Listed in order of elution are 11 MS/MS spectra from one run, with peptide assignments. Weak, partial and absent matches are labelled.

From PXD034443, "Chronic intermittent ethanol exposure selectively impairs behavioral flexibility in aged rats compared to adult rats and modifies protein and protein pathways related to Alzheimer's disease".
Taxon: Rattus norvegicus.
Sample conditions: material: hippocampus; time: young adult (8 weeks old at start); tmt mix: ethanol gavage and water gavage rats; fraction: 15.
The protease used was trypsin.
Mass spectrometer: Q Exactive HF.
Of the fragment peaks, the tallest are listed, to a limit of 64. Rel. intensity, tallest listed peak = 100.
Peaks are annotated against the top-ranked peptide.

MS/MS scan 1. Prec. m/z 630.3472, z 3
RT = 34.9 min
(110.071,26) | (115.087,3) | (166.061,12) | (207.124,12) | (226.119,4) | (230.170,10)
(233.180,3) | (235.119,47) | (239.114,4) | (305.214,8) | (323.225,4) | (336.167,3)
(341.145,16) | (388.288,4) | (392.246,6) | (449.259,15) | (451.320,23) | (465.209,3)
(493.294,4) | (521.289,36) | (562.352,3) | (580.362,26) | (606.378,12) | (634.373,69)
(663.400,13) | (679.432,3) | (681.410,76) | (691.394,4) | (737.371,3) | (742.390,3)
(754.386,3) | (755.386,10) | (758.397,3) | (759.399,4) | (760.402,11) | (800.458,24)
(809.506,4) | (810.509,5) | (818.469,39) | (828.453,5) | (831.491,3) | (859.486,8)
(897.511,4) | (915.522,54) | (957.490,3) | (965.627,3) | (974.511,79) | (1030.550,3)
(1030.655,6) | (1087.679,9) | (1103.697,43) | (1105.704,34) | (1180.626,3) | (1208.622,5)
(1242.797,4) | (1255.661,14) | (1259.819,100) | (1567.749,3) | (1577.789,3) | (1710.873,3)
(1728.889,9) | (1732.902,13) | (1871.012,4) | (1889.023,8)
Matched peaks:
  451.320 y1 +K(+304.21)
  580.362 y2 +E
  681.410 y3 +T
  818.469 y4 +H
  915.522 y5 +P
  1030.550 y6 +D
  1255.661 y8 +PQ
  392.246 b1 +(+304.21)-S
  521.289 b2 +E
  634.373 b3 +L
  859.486 b5 +PQ
  974.511 b6 +D
  1208.622 b8 +PH
  562.352 y2-H2O
  663.400 y3-H2O
  800.458 y4-H2O
  897.511 y5-H2O
  449.259 y5-H2O++
  957.490 b6-NH3
  493.294 a2
  606.378 a3
  831.491 a5
  1180.626 a8
  1889.023 prec
  207.124 internal PH-CO
  226.119 internal PQ
  235.119 internal PH
  239.114 internal HT
  336.167 internal PHT
  341.145 internal PQD
  465.209 internal PHTE
  110.071 imm(H)
  305.214 cleaved tag
First choice: (+304.21)-SELPQDPHTEK(+304.21)
Posterior probability: 0.99
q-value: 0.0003
Observed mass: 1888.020 Da
Order not shown by the fragments: P4-Q5

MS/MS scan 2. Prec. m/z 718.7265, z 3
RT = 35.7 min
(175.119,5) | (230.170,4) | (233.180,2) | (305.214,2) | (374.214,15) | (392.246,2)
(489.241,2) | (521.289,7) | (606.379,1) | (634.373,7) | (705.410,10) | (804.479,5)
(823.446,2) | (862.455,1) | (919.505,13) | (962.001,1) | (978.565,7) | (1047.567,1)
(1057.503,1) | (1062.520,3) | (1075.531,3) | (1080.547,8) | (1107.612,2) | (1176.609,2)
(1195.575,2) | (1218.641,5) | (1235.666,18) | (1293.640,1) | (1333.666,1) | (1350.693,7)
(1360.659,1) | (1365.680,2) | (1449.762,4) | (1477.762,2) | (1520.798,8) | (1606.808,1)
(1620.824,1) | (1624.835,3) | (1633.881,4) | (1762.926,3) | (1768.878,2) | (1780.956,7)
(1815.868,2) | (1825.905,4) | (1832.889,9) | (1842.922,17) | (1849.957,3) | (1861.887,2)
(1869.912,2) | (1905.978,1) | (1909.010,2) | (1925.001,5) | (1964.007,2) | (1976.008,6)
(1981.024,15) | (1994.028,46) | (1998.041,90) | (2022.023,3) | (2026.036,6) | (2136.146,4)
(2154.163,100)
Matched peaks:
  175.119 y1 +R
  374.214 y3 +QA
  489.241 y4 +D
  978.565 y6 +GK(+304.21)
  1107.612 y7 +E
  1235.666 y8 +Q
  1350.693 y9 +D
  1449.762 y10 +V
  1520.798 y11 +A
  1633.881 y12 +I
  1762.926 y13 +E
  392.246 b1 +(+304.21)-S
  521.289 b2 +E
  634.373 b3 +I
  705.410 b4 +A
  804.479 b5 +V
  919.505 b6 +D
  1047.567 b7 +Q
  1176.609 b8 +E
  1780.956 b11 +GK(+304.21)D
  1909.010 b12 +Q
  1218.641 y8-NH3
  1333.666 y9-NH3
  606.379 a3
  2154.163 prec
  305.214 cleaved tag
First choice: (+304.21)-SEIAVDQEGK(+304.21)DQAR
Posterior probability: 0.99
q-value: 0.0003
Observed mass: 2153.158 Da
Order not shown by the fragments: G9-K10

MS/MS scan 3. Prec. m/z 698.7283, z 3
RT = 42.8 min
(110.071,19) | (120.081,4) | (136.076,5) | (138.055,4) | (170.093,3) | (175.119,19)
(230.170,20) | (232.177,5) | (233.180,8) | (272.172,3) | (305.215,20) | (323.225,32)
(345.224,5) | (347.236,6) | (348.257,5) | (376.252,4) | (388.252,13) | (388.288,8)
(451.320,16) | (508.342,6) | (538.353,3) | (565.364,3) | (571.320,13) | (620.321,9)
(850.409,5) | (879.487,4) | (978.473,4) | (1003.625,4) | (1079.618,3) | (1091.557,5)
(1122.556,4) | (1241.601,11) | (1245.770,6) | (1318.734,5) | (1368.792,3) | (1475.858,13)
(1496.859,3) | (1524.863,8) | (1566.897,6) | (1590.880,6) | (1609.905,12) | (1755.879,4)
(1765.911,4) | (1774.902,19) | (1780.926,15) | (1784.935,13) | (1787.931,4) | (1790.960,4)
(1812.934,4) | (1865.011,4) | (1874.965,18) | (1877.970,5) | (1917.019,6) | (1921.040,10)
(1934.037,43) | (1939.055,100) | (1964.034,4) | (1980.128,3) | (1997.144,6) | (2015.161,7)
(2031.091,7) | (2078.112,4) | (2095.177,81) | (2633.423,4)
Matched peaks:
  175.119 y1 +R
  345.224 y3 +AV
  571.320 y5 +PE
  1003.625 y6 +K(+304.21)
  376.252 b1 +(+304.21)-A
  620.321 b3 +ED
  850.409 b5 +TE
  978.473 b6 +Q
  1091.557 b7 +L
  348.257 a1
  305.215 cleaved tag
First choice: (+304.21)-AEDTEQLK(+304.21)PEAVR
Posterior probability: 0.90
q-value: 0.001
Observed mass: 2093.163 Da
Order not shown by the fragments: E2-D3, T4-E5, P9-E10, A11-V12

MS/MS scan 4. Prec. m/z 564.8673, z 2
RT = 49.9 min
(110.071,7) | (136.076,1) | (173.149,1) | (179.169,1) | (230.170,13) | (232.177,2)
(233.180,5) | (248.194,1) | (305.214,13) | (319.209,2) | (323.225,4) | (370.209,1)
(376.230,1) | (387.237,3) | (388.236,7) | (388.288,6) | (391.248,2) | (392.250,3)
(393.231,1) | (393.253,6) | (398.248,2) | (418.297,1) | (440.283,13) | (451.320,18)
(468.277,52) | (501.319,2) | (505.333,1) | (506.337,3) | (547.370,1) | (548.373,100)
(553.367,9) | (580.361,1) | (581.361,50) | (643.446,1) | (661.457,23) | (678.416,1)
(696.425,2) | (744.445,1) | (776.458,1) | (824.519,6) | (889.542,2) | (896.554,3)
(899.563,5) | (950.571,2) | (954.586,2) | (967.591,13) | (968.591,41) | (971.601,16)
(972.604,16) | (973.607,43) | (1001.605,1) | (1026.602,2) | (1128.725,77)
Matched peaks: no assignments
First choice: unknown
Observed mass: 1127.720 Da

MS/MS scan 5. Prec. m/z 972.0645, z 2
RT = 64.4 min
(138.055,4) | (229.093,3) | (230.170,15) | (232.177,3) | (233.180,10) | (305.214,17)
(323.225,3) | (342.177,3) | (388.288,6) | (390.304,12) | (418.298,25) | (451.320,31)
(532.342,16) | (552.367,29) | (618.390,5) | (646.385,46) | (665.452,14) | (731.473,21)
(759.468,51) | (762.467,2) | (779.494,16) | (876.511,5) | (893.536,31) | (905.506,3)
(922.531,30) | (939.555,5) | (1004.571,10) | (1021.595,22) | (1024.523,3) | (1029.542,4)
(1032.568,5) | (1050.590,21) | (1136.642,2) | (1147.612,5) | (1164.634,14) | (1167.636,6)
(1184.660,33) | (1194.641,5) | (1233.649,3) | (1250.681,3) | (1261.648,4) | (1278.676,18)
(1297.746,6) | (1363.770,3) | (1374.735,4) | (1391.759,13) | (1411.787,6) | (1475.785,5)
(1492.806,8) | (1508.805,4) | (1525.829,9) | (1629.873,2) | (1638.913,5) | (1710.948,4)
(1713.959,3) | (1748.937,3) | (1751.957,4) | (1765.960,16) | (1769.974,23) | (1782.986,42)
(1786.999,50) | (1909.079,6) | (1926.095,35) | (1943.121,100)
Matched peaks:
  451.320 y1 +K(+304.21)
  552.367 y2 +T
  665.452 y3 +L
  779.494 y4 +N
  893.536 y5 +N
  1021.595 y6 +Q
  1184.660 y7 +Y
  1297.746 y8 +I
  1411.787 y9 +N
  1525.829 y10 +N
  418.298 b1 +(+304.21)-L
  532.342 b2 +N
  646.385 b3 +N
  759.468 b4 +I
  922.531 b5 +Y
  1050.590 b6 +Q
  1164.634 b7 +N
  1278.676 b8 +N
  1391.759 b9 +L
  1492.806 b10 +T
  762.467 y4-NH3
  876.511 y5-NH3
  1004.571 y6-NH3
  1167.636 y7-NH3
  1508.805 y10-NH3
  905.506 b5-NH3
  1147.612 b7-NH3
  1261.648 b8-NH3
  1374.735 b9-NH3
  1475.785 b10-NH3
  390.304 a1
  618.390 a3
  731.473 a4
  1136.642 a7
  1250.681 a8
  1363.770 a9
  1943.121 prec
  229.093 internal NN
  342.177 internal NNI
  305.214 cleaved tag
First choice: (+304.21)-LNNIYQNNLTK(+304.21)
Posterior probability: 0.99
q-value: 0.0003
Observed mass: 1942.114 Da
Order not shown by the fragments: none

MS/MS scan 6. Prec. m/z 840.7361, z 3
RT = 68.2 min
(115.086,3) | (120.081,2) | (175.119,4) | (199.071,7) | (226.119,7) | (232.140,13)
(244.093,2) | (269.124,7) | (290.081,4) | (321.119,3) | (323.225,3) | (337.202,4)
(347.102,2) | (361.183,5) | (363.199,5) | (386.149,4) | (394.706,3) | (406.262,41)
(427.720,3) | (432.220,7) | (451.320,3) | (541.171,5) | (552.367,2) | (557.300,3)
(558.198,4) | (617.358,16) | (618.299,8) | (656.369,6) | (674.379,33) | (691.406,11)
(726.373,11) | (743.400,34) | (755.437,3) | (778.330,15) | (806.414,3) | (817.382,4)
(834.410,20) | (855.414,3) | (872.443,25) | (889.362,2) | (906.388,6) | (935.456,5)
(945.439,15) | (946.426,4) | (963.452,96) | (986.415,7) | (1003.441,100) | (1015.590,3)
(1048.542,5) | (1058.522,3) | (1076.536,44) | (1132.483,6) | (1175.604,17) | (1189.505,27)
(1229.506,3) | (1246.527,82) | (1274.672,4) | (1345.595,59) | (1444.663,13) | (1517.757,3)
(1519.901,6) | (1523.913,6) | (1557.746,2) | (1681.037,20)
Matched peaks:
  175.119 y1 +R
  232.140 y2 +G
  361.183 y3 +E
  432.220 y4 +A
  618.299 y5 +W
  778.330 y6 +C(+57.02)
  906.388 y7 +Q
  1003.441 y8 +P
  1132.483 y9 +E
  1189.505 y10 +G
  1246.527 y11 +G
  1345.595 y12 +V
  1444.663 y13 +V
  1557.746 y14 +L
  406.262 b1 +(+304.21)-T
  617.358 b3 +PN
  674.379 b4 +G
  834.410 b5 +C(+57.02)
  963.452 b6 +E
  1076.536 b7 +L
  1175.604 b8 +V
  1274.672 b9 +V
  1517.757 b12 +GGE
  889.362 y7-NH3
  986.415 y8-NH3
  1229.506 y11-NH3
  656.369 b4-H2O
  817.382 b5-NH3
  945.439 b6-H2O
  946.426 b6-NH3
  1058.522 b7-H2O
  806.414 a5
  935.456 a6
  1048.542 a7
  226.119 internal PQ
  244.093 internal GGE
  269.124 internal PNG
  290.081 internal C(+57.02)E
  347.102 internal GC(+57.02)E
  386.149 internal PQC(+57.02)
  558.198 internal PNGC(+57.02)E
First choice: (+304.21)-TPNGC(+57.02)ELVVGGEPQC(+57.02)WAEGR
Posterior probability: 0.99
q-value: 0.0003
Observed mass: 2519.186 Da
Order not shown by the fragments: P2-N3

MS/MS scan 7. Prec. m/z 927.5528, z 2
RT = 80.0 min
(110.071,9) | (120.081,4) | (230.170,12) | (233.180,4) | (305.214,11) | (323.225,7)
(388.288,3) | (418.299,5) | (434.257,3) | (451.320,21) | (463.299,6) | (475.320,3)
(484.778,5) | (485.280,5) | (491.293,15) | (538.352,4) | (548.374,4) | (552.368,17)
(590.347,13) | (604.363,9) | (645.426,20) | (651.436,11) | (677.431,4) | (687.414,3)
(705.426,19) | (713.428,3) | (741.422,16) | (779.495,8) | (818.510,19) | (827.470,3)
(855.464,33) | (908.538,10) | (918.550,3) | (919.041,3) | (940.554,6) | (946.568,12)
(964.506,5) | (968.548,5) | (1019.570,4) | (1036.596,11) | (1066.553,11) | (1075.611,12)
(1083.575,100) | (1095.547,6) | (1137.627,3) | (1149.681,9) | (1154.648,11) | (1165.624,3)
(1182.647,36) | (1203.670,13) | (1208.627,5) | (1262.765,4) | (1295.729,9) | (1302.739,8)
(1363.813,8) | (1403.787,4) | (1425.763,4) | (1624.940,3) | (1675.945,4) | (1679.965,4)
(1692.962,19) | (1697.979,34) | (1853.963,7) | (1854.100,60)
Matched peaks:
  451.320 y1 +K(+304.21)
  552.368 y2 +T
  651.436 y3 +V
  779.495 y4 +Q
  908.538 y5 +E
  1036.596 y6 +Q
  1149.681 y7 +L
  1262.765 y8 +L
  1363.813 y9 +T
  491.293 b1 +(+304.21)-W
  705.426 b3 +TL
  818.510 b4 +L
  946.568 b5 +Q
  1075.611 b6 +E
  1203.670 b7 +Q
  1302.739 b8 +V
  1403.787 b9 +T
  1019.570 y6-NH3
  687.414 b3-H2O
  463.299 a1
  677.431 a3
  918.550 prec-H2O++
  919.041 prec-NH3++
  1854.100 prec
  305.214 cleaved tag
First choice: (+304.21)-WTLLQEQVTK(+304.21)
Posterior probability: 0.99
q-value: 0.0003
Observed mass: 1853.091 Da
Order not shown by the fragments: none

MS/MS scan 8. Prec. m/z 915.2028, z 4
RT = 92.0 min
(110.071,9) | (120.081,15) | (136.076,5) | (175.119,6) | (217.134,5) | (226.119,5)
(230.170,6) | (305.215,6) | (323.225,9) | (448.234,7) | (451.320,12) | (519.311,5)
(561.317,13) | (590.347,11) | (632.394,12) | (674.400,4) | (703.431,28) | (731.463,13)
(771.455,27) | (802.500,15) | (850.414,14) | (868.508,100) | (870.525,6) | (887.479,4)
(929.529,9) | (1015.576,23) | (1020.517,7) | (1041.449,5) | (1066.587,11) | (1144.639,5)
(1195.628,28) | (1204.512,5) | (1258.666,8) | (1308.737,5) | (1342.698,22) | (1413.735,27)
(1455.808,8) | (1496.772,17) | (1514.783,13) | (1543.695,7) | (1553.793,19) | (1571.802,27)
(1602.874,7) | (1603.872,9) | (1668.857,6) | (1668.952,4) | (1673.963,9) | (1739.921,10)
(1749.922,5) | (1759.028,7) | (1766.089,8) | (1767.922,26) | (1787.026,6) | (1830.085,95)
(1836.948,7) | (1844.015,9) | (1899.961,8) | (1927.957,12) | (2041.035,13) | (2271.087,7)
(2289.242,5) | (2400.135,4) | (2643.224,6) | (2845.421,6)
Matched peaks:
  175.119 y1 +R
  448.234 y3 +LC(+57.02)
  561.317 y4 +I
  674.400 y5 +I
  771.455 y6 +P
  868.508 y7 +P
  1015.576 y8 +F
  1258.666 y10 +NE
  590.347 b3 +(+304.21)-GEV
  703.431 b4 +I
  929.529 b6 +PE
  1066.587 b7 +H
  1195.628 b8 +E
  1342.698 b9 +F
  1413.735 b10 +A
  1514.783 b11 +T
  1571.802 b12 +G
  1668.857 b13 +P
  1767.922 b14 +V
  1927.957 b15 +C(+57.02)
  2041.035 b16 +L
  2271.087 b18 +DD
  2400.135 b19 +E
  2643.224 b21 +NE
  1496.772 b11-H2O
  1553.793 b12-H2O
  1749.922 b14-H2O
  1739.921 a14
  1899.961 a15
  110.071 imm(H)
  120.081 imm(F)
  305.215 cleaved tag
First choice: (+304.21)-GEVIPEHEFATGPVC(+57.02)LDDENEFPPIILC(+57.02)R
Posterior probability: 0.99
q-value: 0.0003
Observed mass: 3656.782 Da
Order not shown by the fragments: G1-V3, P5-E6, N20-E21, L27-C28

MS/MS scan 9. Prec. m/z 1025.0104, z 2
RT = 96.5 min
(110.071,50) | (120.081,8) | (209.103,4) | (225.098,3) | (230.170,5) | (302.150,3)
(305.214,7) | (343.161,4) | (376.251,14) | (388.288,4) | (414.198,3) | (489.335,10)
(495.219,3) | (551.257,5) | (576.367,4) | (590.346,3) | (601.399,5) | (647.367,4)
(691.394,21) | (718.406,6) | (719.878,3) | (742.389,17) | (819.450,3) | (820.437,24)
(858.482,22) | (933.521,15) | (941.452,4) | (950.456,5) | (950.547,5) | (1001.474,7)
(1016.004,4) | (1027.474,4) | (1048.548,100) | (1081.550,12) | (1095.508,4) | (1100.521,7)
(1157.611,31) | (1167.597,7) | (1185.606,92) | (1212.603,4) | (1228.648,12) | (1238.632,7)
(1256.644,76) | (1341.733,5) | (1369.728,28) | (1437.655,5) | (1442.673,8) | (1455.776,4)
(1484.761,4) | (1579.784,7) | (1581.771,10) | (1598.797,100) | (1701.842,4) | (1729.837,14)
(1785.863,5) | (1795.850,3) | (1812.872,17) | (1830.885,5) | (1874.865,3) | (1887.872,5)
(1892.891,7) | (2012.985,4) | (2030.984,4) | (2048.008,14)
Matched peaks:
  1001.474 y9
  376.251 b1 +(+304.21)-A
  489.335 b2 +I
  576.367 b3 +S
  691.394 b4 +D
  820.437 b5 +E
  933.521 b6 +L
  1048.548 b7 +D
  1185.606 b8 +H
  1256.644 b9 +A
  1369.728 b10 +L
  742.389 b11++ +N
  1598.797 b12 +D
  1729.837 b13 +M
  1830.885 b14 +T
  1167.597 b8-H2O
  1238.632 b9-H2O
  1581.771 b12-NH3
  1812.872 b14-H2O
  950.456 b15-H2O++
  1157.611 a8
  1228.648 a9
  1341.733 a10
  1701.842 a13
  1016.004 prec-H2O++
  209.103 internal HA
  343.161 internal LND
  414.198 internal ALND
  495.219 internal ELDH
  110.071 imm(H)
  305.214 cleaved tag
First choice: (+304.21)-AISDELDHALNDMTSI
Posterior probability: 0.99
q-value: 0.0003
Observed mass: 2048.006 Da
Order not shown by the fragments: S15-I16

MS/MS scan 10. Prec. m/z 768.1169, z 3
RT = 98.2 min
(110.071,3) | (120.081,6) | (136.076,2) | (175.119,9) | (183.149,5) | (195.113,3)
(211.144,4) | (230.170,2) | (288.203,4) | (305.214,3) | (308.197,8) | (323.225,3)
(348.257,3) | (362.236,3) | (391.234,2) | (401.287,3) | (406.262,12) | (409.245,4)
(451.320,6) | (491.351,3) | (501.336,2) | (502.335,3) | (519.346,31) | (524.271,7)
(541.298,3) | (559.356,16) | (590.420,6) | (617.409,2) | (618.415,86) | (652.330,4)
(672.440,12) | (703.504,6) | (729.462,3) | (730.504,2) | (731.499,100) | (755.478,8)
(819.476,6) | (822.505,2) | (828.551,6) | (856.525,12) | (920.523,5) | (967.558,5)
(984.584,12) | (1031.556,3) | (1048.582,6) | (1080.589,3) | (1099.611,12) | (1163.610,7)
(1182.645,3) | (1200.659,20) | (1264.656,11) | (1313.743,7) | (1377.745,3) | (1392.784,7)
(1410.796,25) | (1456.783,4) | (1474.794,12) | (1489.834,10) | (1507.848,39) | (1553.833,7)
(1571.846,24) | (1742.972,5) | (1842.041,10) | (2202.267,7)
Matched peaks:
  175.119 y1 +R
  288.203 y2 +L
  401.287 y3 +L
  502.335 y4 +T
  559.356 y5 +G
  672.440 y6 +I
  819.476 y7 +M(+15.99)
  920.523 y8 +T
  1048.582 y9 +Q
  1163.610 y10 +D
  1264.656 y11 +T
  1377.745 y12 +L
  1474.794 y13 +P
  1571.846 y14 +P
  406.262 b1 +(+304.21)-T
  519.346 b2 +I
  618.415 b3 +V
  731.499 b4 +L
  828.551 b5 +P
  755.478 y7-CH4SO
  856.525 y8-CH4SO
  984.584 y9-CH4SO
  1031.556 y9-NH3
  1099.611 y10-CH4SO
  1200.659 y11-CH4SO
  1313.743 y12-CH4SO
  1410.796 y13-CH4SO
  1456.783 y13-H2O
  1507.848 y14-CH4SO
  1553.833 y14-H2O
  501.336 b2-H2O
  491.351 a2
  590.420 a3
  703.504 a4
  183.149 internal LP-CO
  195.113 internal PP
  211.144 internal LP
  308.197 internal LPP
  409.245 internal PPLT
  524.271 internal PPLTD
  652.330 internal PPLTDQ
  305.214 cleaved tag
First choice: (+304.21)-TIVLPPLTDQTM(+15.99)IGTLLR
Posterior probability: 0.99
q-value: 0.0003
Observed mass: 2301.329 Da
Order not shown by the fragments: none

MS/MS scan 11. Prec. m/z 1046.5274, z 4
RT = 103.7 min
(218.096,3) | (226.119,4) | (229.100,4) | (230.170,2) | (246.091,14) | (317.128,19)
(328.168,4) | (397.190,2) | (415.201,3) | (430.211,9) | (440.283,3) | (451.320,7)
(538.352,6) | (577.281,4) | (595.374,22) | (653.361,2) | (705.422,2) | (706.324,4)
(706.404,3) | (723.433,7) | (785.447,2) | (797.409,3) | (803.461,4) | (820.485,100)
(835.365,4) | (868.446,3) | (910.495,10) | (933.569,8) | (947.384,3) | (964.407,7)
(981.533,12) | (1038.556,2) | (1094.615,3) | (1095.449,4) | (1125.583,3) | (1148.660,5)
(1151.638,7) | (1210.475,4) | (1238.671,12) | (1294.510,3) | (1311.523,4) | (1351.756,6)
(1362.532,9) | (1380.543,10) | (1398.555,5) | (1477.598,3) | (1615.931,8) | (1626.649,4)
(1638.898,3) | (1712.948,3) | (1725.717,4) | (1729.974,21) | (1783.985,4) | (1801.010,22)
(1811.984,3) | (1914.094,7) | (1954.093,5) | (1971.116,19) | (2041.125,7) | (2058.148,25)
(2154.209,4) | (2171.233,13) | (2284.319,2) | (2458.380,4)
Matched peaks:
  451.320 y1 +K(+304.21)
  538.352 y2 +S
  595.374 y3 +G
  723.433 y4 +Q
  820.485 y5 +P
  933.569 y6 +L
  1148.660 y8 +TN
  705.422 y4-H2O
  706.404 y4-NH3
  803.461 y5-NH3
  328.168 internal PMV
  415.201 internal SPMV
First choice: (+304.21)-NMALFEEEMDTSPMVSSLLSGLANYTNLPQGSK(+304.21)
Posterior probability: 0.90
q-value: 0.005
Observed mass: 4182.080 Da
Order not shown by the fragments: N1-Y25, T26-N27